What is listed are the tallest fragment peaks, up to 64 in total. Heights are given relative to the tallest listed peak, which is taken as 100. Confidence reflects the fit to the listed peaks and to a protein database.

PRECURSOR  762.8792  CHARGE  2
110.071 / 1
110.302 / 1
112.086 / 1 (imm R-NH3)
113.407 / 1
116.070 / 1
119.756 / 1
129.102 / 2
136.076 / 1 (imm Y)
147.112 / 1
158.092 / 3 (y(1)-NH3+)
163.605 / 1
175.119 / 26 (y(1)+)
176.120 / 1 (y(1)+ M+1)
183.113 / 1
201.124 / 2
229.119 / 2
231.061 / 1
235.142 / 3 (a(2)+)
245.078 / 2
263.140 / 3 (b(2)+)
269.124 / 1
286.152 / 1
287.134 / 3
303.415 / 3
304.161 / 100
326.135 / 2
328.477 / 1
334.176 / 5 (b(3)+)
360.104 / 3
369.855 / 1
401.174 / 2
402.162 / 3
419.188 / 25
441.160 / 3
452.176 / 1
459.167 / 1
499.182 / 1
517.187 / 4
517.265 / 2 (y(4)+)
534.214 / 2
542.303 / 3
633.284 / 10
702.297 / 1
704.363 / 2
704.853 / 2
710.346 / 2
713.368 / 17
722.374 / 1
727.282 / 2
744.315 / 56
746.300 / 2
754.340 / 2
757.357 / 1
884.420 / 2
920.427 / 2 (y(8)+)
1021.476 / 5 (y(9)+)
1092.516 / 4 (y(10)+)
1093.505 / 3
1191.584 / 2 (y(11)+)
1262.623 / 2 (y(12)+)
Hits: {"VYAVATSTNTPC(+71.04)AR": "99%"}
PTMs: propionamide on C12
Formula: C64H105N19O22S
Bonds covered: 7 of 13
Protein's organism: Homo sapiens

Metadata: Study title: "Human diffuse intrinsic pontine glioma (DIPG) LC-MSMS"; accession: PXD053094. The sample material stems from Homo sapiens. The sample: material: anti-Flag immunoprecipitate from whole-cell lysate; extract: Flag affinity pull-down, SDS-PAGE gel bands. The proteins had been digested by trypsin. Acquisition details: instrument Q Exactive HF, fragmentation HCD.